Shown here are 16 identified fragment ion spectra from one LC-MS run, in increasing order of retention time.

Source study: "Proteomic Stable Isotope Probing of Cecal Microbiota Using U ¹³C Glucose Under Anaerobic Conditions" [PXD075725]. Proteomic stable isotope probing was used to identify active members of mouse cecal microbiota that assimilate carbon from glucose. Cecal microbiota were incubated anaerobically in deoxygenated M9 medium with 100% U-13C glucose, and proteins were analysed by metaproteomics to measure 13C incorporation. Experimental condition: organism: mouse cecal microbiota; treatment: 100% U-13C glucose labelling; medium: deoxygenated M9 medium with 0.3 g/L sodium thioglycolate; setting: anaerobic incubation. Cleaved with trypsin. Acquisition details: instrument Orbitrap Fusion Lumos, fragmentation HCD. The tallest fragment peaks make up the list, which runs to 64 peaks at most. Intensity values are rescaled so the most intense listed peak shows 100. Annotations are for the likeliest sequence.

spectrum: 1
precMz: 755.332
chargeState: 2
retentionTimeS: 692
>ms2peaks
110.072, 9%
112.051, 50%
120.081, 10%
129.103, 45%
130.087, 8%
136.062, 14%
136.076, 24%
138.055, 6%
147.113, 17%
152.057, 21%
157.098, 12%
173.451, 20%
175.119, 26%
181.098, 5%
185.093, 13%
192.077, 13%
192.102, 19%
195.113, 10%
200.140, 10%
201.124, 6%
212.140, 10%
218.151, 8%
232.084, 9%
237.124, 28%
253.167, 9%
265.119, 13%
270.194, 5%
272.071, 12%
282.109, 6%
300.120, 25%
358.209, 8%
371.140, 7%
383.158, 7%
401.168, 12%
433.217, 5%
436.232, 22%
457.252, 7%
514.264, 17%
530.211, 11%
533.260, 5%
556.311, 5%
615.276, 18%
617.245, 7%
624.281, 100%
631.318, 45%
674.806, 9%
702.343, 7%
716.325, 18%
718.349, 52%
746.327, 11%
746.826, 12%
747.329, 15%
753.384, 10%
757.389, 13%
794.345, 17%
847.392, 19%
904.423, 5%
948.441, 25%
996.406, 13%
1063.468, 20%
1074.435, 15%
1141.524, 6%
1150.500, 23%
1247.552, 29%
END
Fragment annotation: 120.081: immonium F, 175.119: y1, 253.167: b2-NH3, 270.194: b2, 436.232: y3, 514.264: b4, 716.325: b6, 746.327: prec-H2O(2+), 746.826: prec-NH3(2+), 747.329: prec-NH3(2+) M+1, 794.345: y6, 996.406: y8, 1074.435: b9
Candidate: LREDSDENDNFR
Conf.: very likely, 90%
Alternatives: n/a

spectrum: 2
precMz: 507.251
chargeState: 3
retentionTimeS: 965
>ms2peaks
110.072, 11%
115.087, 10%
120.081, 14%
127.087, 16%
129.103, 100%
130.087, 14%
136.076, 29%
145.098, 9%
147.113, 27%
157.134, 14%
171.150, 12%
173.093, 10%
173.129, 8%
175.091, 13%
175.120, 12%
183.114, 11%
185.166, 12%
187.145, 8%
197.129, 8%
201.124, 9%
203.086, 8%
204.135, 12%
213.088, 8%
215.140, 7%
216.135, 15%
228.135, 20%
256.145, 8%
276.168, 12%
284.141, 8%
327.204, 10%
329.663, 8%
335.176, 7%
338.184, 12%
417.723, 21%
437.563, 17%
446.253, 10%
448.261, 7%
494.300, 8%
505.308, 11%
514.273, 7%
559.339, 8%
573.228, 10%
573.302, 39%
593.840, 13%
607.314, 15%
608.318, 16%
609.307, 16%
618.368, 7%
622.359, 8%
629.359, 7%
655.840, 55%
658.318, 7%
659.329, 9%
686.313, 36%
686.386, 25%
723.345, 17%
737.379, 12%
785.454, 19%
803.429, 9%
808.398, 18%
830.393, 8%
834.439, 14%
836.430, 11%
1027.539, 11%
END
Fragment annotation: 129.103: y1-H2O, 130.087: y1-NH3, 136.076: immonium Y, 147.113: y1, 201.124: a2, 417.723: y7(2+), 494.300: y4, 622.359: y5, 658.318: a6, 686.313: b6, 737.379: y6, 834.439: y7
Candidate: IDRDGEPDQAYIK
Conf.: very likely, 90%
Alternatives: n/a

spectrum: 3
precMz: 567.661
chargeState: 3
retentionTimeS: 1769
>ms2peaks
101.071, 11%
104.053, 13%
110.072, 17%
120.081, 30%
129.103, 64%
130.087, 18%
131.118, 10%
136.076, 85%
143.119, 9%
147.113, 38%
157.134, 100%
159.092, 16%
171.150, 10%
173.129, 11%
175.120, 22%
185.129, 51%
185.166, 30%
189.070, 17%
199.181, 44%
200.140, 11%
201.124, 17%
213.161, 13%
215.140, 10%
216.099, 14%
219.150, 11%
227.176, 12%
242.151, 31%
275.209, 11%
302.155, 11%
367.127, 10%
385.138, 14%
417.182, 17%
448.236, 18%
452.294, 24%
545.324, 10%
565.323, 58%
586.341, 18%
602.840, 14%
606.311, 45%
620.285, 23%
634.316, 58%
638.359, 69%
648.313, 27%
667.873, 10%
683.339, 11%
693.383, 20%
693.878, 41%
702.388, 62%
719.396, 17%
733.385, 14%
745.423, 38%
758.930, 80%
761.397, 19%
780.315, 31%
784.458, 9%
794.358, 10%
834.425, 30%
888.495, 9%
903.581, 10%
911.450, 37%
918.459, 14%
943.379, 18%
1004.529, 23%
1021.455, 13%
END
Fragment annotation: 101.071: immonium Q, 129.103: y1-H2O, 130.087: y1-NH3, 136.076: immonium Y, 147.113: y1, 157.134: a2, 185.129: b2, 275.209: y2, 452.294: y7(2+), 545.324: y9(2+), 602.840: y10(2+), 638.359: y11(2+), 693.383: y12-H2O(2+), 693.878: y12-NH3(2+), 702.388: y12(2+), 758.930: y13(2+), 903.581: y7
Candidate: ALLQADADYRPVLKK
Conf.: near certain, 99%
Alternatives: n/a

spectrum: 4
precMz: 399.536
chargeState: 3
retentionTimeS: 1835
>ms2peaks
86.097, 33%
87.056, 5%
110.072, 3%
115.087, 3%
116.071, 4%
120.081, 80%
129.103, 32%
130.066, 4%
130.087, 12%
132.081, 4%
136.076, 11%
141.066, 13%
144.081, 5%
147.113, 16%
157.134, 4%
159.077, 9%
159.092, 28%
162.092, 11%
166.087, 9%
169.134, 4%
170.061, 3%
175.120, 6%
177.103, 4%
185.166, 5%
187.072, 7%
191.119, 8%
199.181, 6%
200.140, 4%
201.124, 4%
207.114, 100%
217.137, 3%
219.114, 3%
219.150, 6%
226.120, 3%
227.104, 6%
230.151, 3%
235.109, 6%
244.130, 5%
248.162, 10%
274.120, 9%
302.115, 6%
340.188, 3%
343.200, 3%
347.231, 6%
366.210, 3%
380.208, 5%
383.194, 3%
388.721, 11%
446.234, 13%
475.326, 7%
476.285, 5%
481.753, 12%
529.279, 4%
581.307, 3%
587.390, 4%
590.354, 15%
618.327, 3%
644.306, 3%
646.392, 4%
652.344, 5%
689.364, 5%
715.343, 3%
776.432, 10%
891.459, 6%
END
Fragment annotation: 116.071: y2-NH3(2+), 120.081: immonium F, 129.103: y1-H2O, 130.087: y1-NH3, 147.113: y1, 159.077: AD-CO internal, 159.092: immonium W, 187.072: AD internal, 191.119: FA-CO internal, 201.124: VT internal, 207.114: a2, 219.114: FA internal, 230.151: y2-H2O, 235.109: b2, 244.130: DK internal, 248.162: y2, 274.120: DW-CO internal, 302.115: DW internal, 343.200: DKV internal, 347.231: y3, 380.208: y6-NH3(2+), 388.721: y6(2+), 446.234: y7(2+), 475.326: y4, 481.753: y8(2+), 529.279: WDKV internal, 590.354: y5, 776.432: y6, 891.459: y7
Candidate: SFADWDKVTK
Conf.: near certain, 99%
Alternatives: n/a

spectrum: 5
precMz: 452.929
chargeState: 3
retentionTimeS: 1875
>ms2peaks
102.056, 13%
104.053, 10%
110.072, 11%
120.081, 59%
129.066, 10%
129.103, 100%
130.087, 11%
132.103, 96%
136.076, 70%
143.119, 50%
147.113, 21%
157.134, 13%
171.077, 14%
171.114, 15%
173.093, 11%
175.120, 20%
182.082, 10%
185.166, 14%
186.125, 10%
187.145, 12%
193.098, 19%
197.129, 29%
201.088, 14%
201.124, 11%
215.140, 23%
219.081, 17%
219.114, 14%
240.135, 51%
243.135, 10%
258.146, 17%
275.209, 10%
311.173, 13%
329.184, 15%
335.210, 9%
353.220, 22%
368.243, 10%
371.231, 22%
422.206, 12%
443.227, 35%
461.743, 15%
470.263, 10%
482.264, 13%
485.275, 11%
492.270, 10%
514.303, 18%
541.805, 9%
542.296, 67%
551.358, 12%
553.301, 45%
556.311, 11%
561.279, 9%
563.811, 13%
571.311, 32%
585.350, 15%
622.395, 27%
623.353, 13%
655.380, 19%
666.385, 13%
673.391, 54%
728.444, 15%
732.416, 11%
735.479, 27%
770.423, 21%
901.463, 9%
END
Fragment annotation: 102.056: a1, 132.103: y1, 240.135: b2-H2O, 258.146: b2, 311.173: KAE-H2O internal, 329.184: KAE internal, 353.220: b3-H2O, 371.231: b3, 482.264: b4-H2O, 553.301: b5-H2O, 563.811: b11(2+), 571.311: b5, 655.380: y7-H2O, 666.385: b6-H2O, 673.391: y7
Candidate: EKIEALGGKAEVI
Conf.: near certain, 99%
Alternatives: n/a

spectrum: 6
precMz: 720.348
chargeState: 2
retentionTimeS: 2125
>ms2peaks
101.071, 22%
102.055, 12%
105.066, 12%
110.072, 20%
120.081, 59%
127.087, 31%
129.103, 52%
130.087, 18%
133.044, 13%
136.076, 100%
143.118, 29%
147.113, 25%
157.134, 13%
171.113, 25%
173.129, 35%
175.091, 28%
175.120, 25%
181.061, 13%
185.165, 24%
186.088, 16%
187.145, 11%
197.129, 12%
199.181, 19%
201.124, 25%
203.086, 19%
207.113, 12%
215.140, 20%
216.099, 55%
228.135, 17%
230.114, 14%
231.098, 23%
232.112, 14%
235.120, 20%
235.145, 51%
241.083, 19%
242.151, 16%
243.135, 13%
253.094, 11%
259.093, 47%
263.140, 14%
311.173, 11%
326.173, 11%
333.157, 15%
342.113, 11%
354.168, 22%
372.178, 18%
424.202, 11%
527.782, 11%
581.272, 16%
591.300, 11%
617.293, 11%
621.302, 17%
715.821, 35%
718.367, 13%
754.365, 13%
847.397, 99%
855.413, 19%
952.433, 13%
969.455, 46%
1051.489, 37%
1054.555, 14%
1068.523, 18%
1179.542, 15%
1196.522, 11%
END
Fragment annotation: 102.055: a1, 129.103: y1-H2O, 130.087: y1-NH3, 136.076: immonium Y, 147.113: y1, 231.098: a2, 241.083: b2-H2O, 259.093: b2, 354.168: b3-H2O, 372.178: b3, 591.300: y5, 754.365: y6, 855.413: y7, 952.433: y8-NH3, 969.455: y8, 1051.489: y9-NH3, 1068.523: y9
Candidate: EELVNTYDESLK
Conf.: near certain, 99%
Alternatives: n/a

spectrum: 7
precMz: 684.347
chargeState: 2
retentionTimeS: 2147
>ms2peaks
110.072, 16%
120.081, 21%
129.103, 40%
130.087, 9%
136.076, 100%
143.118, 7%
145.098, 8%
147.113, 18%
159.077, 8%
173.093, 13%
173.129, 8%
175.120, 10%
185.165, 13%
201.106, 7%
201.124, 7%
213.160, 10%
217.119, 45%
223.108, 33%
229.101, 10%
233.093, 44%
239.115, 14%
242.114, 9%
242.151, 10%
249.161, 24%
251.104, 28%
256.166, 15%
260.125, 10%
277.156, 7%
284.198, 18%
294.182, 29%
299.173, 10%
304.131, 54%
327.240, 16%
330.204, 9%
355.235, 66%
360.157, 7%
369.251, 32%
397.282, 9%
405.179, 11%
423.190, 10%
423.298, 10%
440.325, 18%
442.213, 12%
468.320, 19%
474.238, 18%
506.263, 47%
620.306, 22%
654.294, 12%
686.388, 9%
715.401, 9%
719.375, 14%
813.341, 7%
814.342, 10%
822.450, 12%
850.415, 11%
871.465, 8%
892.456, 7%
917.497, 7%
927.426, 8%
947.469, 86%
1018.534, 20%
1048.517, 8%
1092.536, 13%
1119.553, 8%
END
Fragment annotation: 120.081: immonium F, 129.103: a2, 130.087: y1-NH3, 147.113: y1, 201.124: y2-NH3, 304.131: b3, 715.401: y7, 917.497: y9
Candidate: GVM[Oxidation]FTTPSDVVAK
Conf.: very likely, 90%
Alternatives: n/a
Probable co-eluting peptide: YSATPMVNPDFK (2+), giving 251.104: b2, 294.182: y2, 423.190: b4, 506.263: y4, 620.306: y5, 719.375: y6, 850.415: y7, 947.469: y8, 1048.517: y9, 1119.553: y10

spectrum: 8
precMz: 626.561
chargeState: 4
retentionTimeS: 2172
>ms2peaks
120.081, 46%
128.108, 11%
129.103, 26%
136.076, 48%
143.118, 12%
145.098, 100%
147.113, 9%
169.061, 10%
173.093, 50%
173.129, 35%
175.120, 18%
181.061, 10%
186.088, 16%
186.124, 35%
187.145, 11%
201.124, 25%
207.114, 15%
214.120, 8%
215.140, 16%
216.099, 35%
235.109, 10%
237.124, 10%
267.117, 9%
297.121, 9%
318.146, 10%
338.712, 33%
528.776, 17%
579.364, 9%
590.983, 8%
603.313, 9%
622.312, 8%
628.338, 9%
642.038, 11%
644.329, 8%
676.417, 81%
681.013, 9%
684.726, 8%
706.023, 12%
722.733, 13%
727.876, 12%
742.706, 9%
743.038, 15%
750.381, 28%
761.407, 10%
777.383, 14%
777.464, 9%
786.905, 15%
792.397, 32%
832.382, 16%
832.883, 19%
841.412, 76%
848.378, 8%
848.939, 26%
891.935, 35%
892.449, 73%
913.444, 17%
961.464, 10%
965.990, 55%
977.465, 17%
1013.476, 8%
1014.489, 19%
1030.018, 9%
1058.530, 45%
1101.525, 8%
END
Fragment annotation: 120.081: immonium F, 136.076: immonium Y, 145.098: a2, 173.093: b2, 173.129: SI-CO internal, 175.120: y1, 186.088: QG internal, 201.124: SI internal, 207.114: FS-CO internal, 216.099: SQ internal, 235.109: FS internal, 338.712: y5(2+), 579.364: y4, 622.312: prec-NH3(4+), 644.329: y15(3+), 676.417: y5, 706.023: y17(3+), 727.876: y11(2+), 777.464: y6, 792.397: y12(2+), 848.939: y13(2+), 892.449: y14(2+), 965.990: y15(2+), 1030.018: y16(2+), 1058.530: y17(2+)
Candidate: TASQGQFSIEDRDQYTPYIKR
Conf.: near certain, 99%
Alternatives: n/a

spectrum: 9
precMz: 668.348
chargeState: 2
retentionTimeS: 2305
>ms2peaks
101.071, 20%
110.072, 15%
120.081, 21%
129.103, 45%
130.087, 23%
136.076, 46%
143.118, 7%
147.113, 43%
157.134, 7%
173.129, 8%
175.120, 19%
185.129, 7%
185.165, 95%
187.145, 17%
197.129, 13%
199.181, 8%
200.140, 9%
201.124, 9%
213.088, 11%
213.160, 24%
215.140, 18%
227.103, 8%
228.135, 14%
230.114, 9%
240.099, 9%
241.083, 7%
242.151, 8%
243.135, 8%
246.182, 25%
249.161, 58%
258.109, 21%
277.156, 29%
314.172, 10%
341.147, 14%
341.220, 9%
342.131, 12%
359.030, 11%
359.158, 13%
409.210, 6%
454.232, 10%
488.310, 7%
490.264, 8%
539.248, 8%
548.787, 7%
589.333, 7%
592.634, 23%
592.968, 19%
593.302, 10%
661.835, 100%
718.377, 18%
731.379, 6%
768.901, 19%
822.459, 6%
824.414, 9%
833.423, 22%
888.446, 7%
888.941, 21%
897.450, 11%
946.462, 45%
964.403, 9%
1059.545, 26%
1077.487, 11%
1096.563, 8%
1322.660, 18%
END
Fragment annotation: 136.076: immonium Y, 175.120: y1, 228.135: IGG internal, 249.161: a2, 277.156: b2, 490.264: y4, 589.333: y5, 718.377: y6, 946.462: y9, 1059.545: y10
Candidate: IYIGGNEVLSDR
Conf.: near certain, 99%
Alternatives: n/a

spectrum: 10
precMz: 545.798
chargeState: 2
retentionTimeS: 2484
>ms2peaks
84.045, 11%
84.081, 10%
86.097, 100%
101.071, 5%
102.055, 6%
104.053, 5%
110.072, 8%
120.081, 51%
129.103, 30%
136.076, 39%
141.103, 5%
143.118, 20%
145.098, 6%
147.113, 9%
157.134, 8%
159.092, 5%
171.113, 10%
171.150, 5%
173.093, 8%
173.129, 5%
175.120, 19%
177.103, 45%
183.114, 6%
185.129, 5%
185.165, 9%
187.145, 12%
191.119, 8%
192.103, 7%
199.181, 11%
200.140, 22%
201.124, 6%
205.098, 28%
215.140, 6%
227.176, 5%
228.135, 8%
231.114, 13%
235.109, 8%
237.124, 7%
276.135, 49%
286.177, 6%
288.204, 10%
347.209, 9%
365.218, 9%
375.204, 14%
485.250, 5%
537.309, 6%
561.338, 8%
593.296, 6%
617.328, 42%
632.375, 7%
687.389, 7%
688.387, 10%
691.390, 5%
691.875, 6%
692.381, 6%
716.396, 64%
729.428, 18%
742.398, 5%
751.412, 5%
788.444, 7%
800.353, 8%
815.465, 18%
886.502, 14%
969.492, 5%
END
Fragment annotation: 84.045: immonium E-H2O, 86.097: immonium L/I, 102.055: immonium E, 120.081: immonium F, 143.118: AV-CO internal, 171.113: AV internal, 175.120: y1, 177.103: a2, 205.098: b2, 276.135: b3, 288.204: y2, 347.209: a4, 375.204: b4, 617.328: y5, 716.396: y6, 815.465: y7, 886.502: y8
Candidate: GFAVVAEEIR
Conf.: near certain, 99%
Alternatives: n/a

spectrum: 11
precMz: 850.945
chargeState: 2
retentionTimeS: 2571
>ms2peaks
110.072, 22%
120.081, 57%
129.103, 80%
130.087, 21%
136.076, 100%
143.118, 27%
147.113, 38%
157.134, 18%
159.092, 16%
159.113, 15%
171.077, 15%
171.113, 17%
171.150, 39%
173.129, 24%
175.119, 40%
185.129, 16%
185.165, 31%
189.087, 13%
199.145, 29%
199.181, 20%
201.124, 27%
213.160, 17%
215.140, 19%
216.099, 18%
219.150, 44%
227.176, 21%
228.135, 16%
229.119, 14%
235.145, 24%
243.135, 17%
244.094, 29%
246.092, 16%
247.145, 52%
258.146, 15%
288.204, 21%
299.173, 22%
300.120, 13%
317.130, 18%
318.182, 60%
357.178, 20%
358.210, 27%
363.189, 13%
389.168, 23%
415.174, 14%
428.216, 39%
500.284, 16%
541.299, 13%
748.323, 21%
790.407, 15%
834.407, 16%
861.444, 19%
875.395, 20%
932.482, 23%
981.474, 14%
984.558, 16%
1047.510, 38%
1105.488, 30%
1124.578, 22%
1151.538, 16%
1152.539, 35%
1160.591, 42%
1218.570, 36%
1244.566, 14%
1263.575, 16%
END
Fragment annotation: 129.103: y1-H2O, 130.087: y1-NH3, 147.113: y1, 157.134: a2, 185.129: b2, 299.173: b3, 428.216: b4, 541.299: b5, 790.407: y8, 861.444: y9, 932.482: y10, 1047.510: y11, 1160.591: y12
Candidate: LANEILDAANNTGASVK
Conf.: near certain, 99%
Alternatives: n/a

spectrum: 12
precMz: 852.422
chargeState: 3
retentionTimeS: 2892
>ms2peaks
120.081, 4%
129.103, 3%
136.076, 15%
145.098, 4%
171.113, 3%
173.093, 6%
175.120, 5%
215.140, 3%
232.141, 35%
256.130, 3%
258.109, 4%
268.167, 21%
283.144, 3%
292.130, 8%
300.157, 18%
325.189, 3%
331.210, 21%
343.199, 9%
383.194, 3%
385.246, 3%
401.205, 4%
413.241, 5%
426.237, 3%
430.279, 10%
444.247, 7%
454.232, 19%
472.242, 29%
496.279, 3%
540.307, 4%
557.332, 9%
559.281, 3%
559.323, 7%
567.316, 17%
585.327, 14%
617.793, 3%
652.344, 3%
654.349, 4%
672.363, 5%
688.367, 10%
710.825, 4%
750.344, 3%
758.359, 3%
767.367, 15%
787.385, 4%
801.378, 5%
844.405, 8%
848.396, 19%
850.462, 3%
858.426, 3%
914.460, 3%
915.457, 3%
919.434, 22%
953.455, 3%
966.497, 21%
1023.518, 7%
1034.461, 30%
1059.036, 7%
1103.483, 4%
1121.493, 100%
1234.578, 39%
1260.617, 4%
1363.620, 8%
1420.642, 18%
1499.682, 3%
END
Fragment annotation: 120.081: immonium F, 129.103: y1-H2O, 136.076: immonium Y, 292.130: b3, 454.232: y8-H2O(2+), 652.344: y6, 966.497: y17(2+), 1023.518: y18(2+), 1059.036: y19(2+), 1260.617: y11
Candidate: GAYFANPAYVQIHPTC[Carbamidomethyl]IPVHGDK
Conf.: very likely, 90%
Alternatives: n/a
Probable co-eluting peptide: ATLGEISDAC[Carbamidomethyl]EEVVGR (2+), giving 173.093: b2, 175.120: y1, 232.141: y2, 331.210: y3, 343.199: b4, 430.279: y4, 472.242: b5, 559.323: y5, 585.327: b6, 672.363: b7, 688.367: y6, 787.385: b8, 848.396: y7, 858.426: b9, 919.434: y8, 1034.461: y9, 1121.493: y10, 1234.578: y11, 1363.620: y12, 1420.642: y13

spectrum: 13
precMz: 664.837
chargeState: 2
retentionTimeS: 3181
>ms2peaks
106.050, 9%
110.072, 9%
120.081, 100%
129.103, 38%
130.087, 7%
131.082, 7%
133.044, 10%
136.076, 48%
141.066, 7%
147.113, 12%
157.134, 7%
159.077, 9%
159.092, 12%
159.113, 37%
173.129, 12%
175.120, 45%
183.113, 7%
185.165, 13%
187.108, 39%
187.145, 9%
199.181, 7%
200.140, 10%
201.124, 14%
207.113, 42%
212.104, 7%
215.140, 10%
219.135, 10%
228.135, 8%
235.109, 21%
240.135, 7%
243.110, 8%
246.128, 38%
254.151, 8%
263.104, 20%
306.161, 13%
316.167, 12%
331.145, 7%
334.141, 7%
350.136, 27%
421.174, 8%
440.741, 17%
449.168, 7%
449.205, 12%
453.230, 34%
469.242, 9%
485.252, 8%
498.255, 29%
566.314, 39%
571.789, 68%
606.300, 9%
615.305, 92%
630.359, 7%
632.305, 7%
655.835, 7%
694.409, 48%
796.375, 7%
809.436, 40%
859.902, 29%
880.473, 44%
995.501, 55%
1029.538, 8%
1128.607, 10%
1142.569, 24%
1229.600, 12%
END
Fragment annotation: 120.081: immonium F, 159.113: a2, 175.120: y1, 187.108: b2, 207.113: SF-CO internal, 235.109: SF internal, 263.104: FD internal, 306.161: y2, 316.167: b3-H2O, 334.141: FDA internal, 350.136: SFD internal, 421.174: SFDA internal, 440.741: y7(2+), 449.168: FDAD internal, 449.205: b4, 453.230: y3, 498.255: y8(2+), 566.314: y4, 571.789: y9(2+), 606.300: y10-H2O(2+), 615.305: y10(2+), 655.835: prec-H2O(2+), 694.409: y5, 809.436: y6, 880.473: y7, 995.501: y8, 1142.569: y9, 1229.600: y10
Candidate: VSFDADKLFMR
Conf.: near certain, 99%
Alternatives: n/a

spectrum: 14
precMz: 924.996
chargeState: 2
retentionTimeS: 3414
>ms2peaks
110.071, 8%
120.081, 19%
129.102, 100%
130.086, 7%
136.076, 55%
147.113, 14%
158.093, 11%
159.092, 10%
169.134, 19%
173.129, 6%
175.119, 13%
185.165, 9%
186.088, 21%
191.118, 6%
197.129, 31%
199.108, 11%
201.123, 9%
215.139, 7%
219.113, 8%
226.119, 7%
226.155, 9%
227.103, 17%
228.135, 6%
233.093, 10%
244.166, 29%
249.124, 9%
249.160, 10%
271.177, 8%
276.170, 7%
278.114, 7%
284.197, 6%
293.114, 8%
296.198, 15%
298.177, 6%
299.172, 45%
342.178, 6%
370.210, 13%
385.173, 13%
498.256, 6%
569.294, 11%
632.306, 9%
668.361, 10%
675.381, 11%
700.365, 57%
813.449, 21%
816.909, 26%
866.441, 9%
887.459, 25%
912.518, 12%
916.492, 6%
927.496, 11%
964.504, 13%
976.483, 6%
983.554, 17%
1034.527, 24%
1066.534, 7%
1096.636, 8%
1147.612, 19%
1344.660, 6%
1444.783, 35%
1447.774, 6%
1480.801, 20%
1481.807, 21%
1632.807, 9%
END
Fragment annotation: 120.081: immonium F, 249.124: a2, 271.177: y2-NH3, 675.381: y6, 887.459: y8, 916.492: prec-NH3(2+), 1034.527: y9, 1147.612: y10, 1444.783: y13
Candidate: EFKPTVIFPDTATNRL
Conf.: very likely, 90%
Alternatives: n/a
Probable co-eluting peptide: NALAPSEAIAVIPNENVK (2+), giving 147.113: y1, 186.088: b2, 299.172: b3, 370.210: b4, 700.365: y6, 813.449: y7, 912.518: y8, 983.554: y9, 1096.636: y10, 1480.801: y14

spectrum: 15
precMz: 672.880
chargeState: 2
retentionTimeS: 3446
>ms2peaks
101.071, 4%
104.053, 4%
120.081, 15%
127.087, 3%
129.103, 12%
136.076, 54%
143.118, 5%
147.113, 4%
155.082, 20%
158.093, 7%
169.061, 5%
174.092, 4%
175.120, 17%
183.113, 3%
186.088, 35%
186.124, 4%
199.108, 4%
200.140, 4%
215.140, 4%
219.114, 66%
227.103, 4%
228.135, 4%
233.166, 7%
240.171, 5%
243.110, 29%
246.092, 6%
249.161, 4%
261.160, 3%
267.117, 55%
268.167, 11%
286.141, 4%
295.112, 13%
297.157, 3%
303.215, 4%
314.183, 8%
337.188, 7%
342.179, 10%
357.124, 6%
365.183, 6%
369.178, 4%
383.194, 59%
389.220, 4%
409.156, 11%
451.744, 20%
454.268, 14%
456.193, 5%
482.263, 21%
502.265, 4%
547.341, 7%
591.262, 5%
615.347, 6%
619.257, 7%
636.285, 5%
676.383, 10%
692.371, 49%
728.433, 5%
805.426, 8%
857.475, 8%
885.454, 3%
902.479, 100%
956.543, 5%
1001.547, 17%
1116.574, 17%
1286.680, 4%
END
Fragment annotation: 101.071: immonium Q, 120.081: immonium F, 158.093: y1-NH3, 175.120: y1, 233.166: a2, 261.160: b2, 389.220: b3, 502.265: y4, 615.347: y5, 728.433: y6, 857.475: y7, 956.543: y8
Candidate: LFQVEIITPER
Conf.: very likely, 90%
Alternatives: n/a

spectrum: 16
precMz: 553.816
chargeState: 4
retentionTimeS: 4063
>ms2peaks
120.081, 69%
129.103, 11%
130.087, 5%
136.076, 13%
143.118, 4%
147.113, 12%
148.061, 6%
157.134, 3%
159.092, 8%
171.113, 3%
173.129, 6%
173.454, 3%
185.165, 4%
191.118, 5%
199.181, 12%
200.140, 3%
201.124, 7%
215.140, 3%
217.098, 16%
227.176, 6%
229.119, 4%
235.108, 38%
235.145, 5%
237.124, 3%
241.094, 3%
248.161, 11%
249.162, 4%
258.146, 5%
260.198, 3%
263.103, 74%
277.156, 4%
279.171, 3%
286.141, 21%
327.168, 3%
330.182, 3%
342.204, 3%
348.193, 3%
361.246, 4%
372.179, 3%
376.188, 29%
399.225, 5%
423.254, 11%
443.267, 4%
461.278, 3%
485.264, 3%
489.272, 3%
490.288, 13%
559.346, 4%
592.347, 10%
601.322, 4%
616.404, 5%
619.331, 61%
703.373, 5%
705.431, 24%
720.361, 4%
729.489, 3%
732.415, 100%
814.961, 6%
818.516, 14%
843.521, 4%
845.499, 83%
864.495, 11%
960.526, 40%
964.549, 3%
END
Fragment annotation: 129.103: y1-H2O, 130.087: y1-NH3, 143.118: a2, 147.113: y1, 171.113: b2, 616.404: y5, 729.489: y6, 814.961: y14(2+), 864.495: y15(2+), 960.526: b18-H2O(2+), 964.549: y17(2+)
Candidate: IGNSIVEDDKLDLALDIIKK
Conf.: very likely, 90%
Alternatives: n/a